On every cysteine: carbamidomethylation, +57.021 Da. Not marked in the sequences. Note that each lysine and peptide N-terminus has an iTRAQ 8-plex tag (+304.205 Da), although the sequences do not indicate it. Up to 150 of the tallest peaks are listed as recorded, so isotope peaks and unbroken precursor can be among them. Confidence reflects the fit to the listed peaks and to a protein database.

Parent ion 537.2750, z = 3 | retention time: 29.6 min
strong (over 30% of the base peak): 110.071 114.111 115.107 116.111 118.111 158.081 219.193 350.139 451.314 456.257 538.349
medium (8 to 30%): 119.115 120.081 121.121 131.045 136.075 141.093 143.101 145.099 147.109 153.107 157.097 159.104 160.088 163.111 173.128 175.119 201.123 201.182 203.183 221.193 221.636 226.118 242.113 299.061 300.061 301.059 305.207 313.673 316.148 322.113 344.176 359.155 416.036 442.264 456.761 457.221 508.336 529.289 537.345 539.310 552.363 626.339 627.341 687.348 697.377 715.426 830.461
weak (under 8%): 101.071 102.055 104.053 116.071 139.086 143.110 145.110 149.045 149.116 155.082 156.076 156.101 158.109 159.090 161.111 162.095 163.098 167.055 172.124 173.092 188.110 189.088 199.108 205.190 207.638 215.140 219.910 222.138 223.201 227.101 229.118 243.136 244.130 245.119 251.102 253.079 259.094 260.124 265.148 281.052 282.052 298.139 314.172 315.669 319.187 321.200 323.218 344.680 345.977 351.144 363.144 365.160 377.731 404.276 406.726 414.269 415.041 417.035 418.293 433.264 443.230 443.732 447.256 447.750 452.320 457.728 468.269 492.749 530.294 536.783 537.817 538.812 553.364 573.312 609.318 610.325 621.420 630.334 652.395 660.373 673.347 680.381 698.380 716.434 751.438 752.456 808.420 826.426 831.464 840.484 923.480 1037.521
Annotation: [(175.12, "y1 +R"), (529.29, "y4 +PAW"), (265.15, "y4 2+"), (626.34, "y5 +P"), (313.67, "y5 2+"), (697.38, "y6 +A"), (826.43, "y7 +E"), (923.48, "y8 +P"), (1037.52, "y10 +GG"), (442.26, "b1 +H"), (221.64, "b1 2+"), (573.31, "b2 +M"), (630.33, "b3 +G"), (315.67, "b3 2+"), (687.35, "b4 +G"), (344.18, "b4 2+"), (457.22, "b6 2+ +PE"), (492.75, "b7 2+ +A"), (609.32, "y5-NH3"), (808.42, "y7-H2O"), (414.27, "a1"), (298.14, "int PEA"), (102.06, "E immonium"), (104.05, "M immonium"), (110.07, "H immonium"), (159.09, "W immonium"), (114.11, "reporter"), (115.11, "reporter"), (116.11, "reporter"), (118.11, "reporter"), (119.12, "reporter"), (121.12, "reporter"), (222.14, "b1 2+ 13C"), (314.17, "y5 2+ 13C"), (344.68, "b4 2+ 13C"), (530.29, "y4 13C"), (627.34, "y5 13C"), (698.38, "y6 13C")]
Candidate sequences:
  HMGGPEAPPAWR, probability 0.99
PTMs: only the fixed ones
Calculated mass: 1608.8138 Da
Matched intensity: 30%
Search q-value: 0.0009
Organism: Penaeus vannamei

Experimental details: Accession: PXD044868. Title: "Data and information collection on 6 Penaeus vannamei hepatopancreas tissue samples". Source species: Penaeus vannamei. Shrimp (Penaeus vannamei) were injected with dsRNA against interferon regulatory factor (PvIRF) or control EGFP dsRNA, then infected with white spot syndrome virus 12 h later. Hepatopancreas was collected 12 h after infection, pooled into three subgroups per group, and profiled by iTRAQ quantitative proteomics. Digestion protease: trypsin. The mass spectrometer used for acquisition was Q Exactive HF.